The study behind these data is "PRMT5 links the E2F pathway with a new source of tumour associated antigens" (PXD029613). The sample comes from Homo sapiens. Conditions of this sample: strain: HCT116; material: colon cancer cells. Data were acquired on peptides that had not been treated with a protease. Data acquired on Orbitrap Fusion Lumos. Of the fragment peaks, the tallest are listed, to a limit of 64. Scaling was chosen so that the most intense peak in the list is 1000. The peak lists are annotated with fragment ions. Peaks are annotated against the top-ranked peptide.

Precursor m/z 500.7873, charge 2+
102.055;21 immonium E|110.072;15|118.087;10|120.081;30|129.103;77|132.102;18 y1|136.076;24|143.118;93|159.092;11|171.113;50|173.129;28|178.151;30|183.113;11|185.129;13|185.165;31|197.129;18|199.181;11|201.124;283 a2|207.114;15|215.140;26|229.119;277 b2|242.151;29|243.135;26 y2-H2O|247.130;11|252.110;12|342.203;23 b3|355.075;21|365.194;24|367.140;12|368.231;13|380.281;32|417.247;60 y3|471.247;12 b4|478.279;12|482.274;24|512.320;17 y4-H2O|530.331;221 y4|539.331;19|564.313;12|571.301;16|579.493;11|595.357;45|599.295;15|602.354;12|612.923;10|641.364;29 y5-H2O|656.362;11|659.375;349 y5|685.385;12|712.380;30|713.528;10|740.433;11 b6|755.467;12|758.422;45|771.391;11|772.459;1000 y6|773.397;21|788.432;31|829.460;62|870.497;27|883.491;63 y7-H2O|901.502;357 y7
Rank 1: VELEIREL (prob. 0.99)
Modified residues: none
Chemical formula: C44H77N11O15
Theoretical neutral mass: 999.5601 Da
Error: -0.0 ppm
Intensity explained: 72%
Backbone bonds with an ion: 7 of 7
From protein: Elongation factor Tu, mitochondrial (TUFM, P49411)
Organism: Homo sapiens